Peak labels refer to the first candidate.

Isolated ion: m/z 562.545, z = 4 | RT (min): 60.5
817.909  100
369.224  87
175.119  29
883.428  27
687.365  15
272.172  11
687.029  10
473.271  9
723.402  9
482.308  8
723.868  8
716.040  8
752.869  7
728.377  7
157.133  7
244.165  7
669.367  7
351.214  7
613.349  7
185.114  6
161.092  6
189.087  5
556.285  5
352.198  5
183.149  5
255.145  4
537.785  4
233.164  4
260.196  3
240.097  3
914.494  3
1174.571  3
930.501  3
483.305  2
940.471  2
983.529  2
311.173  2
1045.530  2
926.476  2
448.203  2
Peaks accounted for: 161.092 a2, 175.119 y1, 185.114 y3++, 189.087 b2, 255.145 y2-NH3, 272.172 y2, 351.214 y3-H2O, 352.198 y3-NH3, 369.224 y3, 482.308 y4, 613.349 y5, 687.029 y17+++, 687.365 y17+++ iso1, 716.040 y18+++, 728.377 y6, 817.909 b14++, 883.428 b15++
Candidate peptides:
1) TSSAVDRQREYLLDMIPPR, good
Mods: none
Formula: C96H159N29O31S
Theoretical neutral mass: 2246.1478 Da
Explained intensity: 77%
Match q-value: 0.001
Precursor neutral mass: 2246.151 Da
Stretches of unproven order: S3-L13

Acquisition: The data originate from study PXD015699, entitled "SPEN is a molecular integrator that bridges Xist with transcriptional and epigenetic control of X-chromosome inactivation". The sample under study is from Mus musculus. Conditions of this sample: material: nuclear extract; extract: GFP-trap immunoprecipitate. Digestion: trypsin. Acquisition details: instrument Q Exactive HF-X, fragmentation HCD.